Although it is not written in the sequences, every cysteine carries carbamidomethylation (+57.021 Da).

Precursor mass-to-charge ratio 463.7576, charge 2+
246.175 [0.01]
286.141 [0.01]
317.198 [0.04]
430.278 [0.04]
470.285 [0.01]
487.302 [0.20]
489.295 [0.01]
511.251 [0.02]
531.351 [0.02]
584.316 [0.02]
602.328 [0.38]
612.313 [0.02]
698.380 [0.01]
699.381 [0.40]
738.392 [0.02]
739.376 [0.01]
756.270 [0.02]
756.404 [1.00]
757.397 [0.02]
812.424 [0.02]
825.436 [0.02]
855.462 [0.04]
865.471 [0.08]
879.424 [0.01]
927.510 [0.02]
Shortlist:
#1 AVGPDGLAAR [high]
Chemical formula: C39H67N13O13
Calculated monoisotopic mass: 925.4981 Da
Precursor error: +2.7 ppm
Explained intensity: 88%
Cleavages seen: 7 of 9
Neutral mass: 925.501 Da
Stretches of unproven order: A8-R10
Labelled peaks: 756.404 -> y8, 699.381 -> y7, 602.328 -> y6, 487.302 -> y5, 317.198 -> y3, 430.278 -> y4, 855.462 -> y9, 584.316 -> y6-H2O, 738.392 -> y8-H2O, 739.376 -> y8-NH3, 286.141 -> int DGL

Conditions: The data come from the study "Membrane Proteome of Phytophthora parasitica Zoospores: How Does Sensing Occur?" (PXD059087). The biological material was derived from Phytophthora nicotianae. Sample details: material: zoospore flagella membrane fraction; time: zoospore stage; medium: V8 liquid medium, then 2% water agar for 7 days, zoospores released in water; extract: membrane-enriched (Mem-PER), SDS-PAGE gel band in-gel tryptic digest. Digestion of the proteins employed trypsin. Recorded on timsTOF Pro.